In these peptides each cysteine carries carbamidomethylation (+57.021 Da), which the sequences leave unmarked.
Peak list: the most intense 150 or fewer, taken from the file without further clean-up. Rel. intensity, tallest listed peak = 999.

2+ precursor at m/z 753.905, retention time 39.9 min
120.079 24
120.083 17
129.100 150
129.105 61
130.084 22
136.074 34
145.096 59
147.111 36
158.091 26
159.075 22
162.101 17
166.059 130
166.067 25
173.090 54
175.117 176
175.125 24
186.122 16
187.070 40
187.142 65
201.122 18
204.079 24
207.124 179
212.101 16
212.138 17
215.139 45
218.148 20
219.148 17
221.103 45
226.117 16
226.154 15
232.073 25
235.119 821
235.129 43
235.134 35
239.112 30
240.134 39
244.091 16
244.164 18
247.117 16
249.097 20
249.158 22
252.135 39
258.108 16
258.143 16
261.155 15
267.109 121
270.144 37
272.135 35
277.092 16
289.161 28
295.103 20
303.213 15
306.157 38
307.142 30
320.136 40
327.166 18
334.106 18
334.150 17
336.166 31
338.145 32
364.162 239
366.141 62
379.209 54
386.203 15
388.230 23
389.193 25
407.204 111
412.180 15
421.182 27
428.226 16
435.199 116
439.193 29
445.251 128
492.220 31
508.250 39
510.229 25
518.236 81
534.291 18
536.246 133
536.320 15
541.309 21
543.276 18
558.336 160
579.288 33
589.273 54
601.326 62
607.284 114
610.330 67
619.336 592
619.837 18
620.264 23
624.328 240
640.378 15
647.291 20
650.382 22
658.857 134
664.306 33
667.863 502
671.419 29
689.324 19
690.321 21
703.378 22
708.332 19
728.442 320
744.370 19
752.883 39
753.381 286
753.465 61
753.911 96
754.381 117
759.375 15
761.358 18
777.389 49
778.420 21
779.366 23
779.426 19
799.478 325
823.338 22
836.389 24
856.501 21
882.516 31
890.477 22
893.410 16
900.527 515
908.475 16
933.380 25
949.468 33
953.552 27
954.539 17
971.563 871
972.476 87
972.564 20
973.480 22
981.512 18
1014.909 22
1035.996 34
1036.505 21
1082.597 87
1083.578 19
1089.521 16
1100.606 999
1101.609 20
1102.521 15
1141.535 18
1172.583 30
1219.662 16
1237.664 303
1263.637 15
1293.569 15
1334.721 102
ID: TAPHEATAGIIGVNR - 0.99
Calculated monoisotopic mass: 1505.7950 Da | Explained intensity: 72% | From protein: Clathrin heavy chain 1 (CLTC, Q00610) | Residues: 306-320 | Taxon: Homo sapiens | Order taken from the database: none
Fragment annotation:
145.096 → a(2)
158.091 → y(1)-17
173.090 → b(2)
175.117 → y(1)
207.124 → PH-28 internal
235.119 → PH internal
239.112 → HE-28 internal
249.097 → HE-18 internal
252.135 → b(3)-18
267.109 → HE internal
270.144 → b(3)
272.135 → y(2)-17
289.161 → y(2)
306.157 → APH internal
320.136 → HEA-18 internal
338.145 → HEA internal
364.162 → PHE internal
379.209 → a(4)
388.230 → y(3)
389.193 → b(4)-18
407.204 → b(4)
428.226 → y(4)-17
435.199 → APHE internal
439.193 → HEAT internal
445.251 → y(4)
508.250 → a(5)
518.236 → b(5)-18
536.246 → b(5)
541.309 → y(5)-17
558.336 → y(5)
579.288 → a(6)
589.273 → b(6)-18
607.284 → b(6)
610.330 → y(12)-18^2
619.336 → y(12)^2
619.837 → y(12)^2 iso1
658.857 → y(13)-18^2
667.863 → y(13)^2
671.419 → y(6)
690.321 → b(7)-18
703.378 → y(14)^2
708.332 → b(7)
728.442 → y(7)
761.358 → b(8)-18
779.366 → b(8)
799.478 → y(8)
836.389 → b(9)
882.516 → y(9)-18
900.527 → y(9)
949.468 → b(10)
953.552 → y(10)-18
954.539 → y(10)-17
971.563 → y(10)
972.564 → y(10) iso1
1082.597 → y(11)-18
1083.578 → y(11)-17
1100.606 → y(11)
1101.609 → y(11) iso1
1219.662 → y(12)-18
1237.664 → y(12)
1334.721 → y(13)

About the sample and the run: In terms of species, the sample is from Homo sapiens. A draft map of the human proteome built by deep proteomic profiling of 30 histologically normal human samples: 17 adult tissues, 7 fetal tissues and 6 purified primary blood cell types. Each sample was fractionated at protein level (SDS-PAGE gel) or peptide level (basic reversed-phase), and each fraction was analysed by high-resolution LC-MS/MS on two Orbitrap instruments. Sample conditions: clinical group: histologically normal; time: fetal; material: liver; extract: basic reversed-phase peptide fractionation; method: basic reversed-phase fractionation, LTQ Orbitrap Elite; fraction: 05. Fragmentation mode: HCD.